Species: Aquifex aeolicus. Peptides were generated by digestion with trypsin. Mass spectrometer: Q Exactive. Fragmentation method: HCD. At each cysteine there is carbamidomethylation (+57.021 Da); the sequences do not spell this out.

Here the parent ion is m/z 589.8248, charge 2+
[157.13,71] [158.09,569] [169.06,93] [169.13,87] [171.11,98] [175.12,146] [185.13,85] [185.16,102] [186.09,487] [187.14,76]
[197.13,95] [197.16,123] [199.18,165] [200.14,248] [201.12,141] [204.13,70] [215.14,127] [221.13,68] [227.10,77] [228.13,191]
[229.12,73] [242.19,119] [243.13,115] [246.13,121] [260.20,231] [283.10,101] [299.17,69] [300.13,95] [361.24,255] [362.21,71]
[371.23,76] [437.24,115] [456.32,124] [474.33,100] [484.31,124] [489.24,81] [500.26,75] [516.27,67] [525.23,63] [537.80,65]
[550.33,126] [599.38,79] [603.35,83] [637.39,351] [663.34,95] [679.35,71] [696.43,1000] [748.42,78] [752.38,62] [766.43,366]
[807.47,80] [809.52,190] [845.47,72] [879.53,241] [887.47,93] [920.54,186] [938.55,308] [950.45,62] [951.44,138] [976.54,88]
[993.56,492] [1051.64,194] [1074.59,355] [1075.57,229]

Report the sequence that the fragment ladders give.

The precursor, m/z 589.8248 with charge state 2+, has neutral mass 1177.635 Da.

From the C-terminus, the y series, with water plus one proton (19.018) as its origin:
y2 260.20: +241.18 = a gap that could be K + L/I
y3 361.24: +101.04 = T
y4 474.33: +113.09 = L/I
y5 637.39: +163.06 = Y
y6 766.43: +129.04 = E
y8 993.56: +227.13 = a gap that could be A + R, or L/I + N, or Q + V
Taking the last y ion from MH+ leaves 185.08 = a gap that could be A + N, or G + Q

Take a proton (1.007) as the start and read the b series from the N-terminus:
b2 186.09: +185.08 = a gap that could be A + N, or G + Q
b3 300.13: +114.04 = N

Across the two ladders, b 300.13 to the complement of y 766.43: 113.09 = L/I

From these steps alone: (185.08 Da)NLEYLT(241.18 Da). Leu and Ile weigh the same, so both are written L.

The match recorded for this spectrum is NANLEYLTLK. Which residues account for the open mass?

- NA: calculated 185.080, observed 185.08
- LK: calculated 241.179, observed 241.18
Peptide mass: 1177.634 Da (calculated).

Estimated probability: 99%
Annotation: 158.09 = a2, 169.06 = b2-NH3, 186.09 = b2, 242.19 = y2-H2O, 260.20 = y2, 283.10 = b3-NH3, 299.17 = int(ANL), 300.13 = b3, 361.24 = y3, 456.32 = y4-H2O, 474.33 = y4, 525.23 = b5-NH3, 637.39 = y5, 748.42 = y6-H2O, 766.43 = y6, 976.54 = y8-NH3, 993.56 = y8